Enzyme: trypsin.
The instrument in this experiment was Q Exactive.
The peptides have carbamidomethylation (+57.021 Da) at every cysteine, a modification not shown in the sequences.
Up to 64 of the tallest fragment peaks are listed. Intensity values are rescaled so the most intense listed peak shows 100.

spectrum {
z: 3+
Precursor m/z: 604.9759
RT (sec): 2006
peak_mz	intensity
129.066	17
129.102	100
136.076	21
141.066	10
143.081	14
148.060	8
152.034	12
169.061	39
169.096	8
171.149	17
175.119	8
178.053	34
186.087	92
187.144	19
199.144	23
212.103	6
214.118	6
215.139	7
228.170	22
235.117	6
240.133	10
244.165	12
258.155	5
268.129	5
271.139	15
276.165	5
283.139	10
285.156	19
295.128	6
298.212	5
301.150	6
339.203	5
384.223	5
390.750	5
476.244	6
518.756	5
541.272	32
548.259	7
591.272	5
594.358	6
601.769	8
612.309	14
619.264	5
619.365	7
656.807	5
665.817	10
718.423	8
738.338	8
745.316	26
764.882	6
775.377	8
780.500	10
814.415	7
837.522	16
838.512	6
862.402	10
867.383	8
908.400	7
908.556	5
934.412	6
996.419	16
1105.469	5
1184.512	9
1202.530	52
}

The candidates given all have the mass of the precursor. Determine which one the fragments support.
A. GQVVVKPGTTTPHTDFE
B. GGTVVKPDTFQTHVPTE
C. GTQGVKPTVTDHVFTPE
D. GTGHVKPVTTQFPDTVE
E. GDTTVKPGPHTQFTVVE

A, namely GQVVVKPGTTTPHTDFE.

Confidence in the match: near certain
Annotated peaks: 148.060: y1, 295.128: y2, 745.316: y6, 1105.469: y10, 1202.530: y11, 601.769: y11^2+, 665.817: y12^2+, 764.882: y14^2+, 814.415: y15^2+, 186.087: b2, 285.156: b3, 384.223: b4, 1184.512: y11-H2O, 656.807: y12-H2O^2+, 169.061: b2-NH3, 268.129: b3-NH3, 594.358: b6-NH3, 298.212: internal-VVV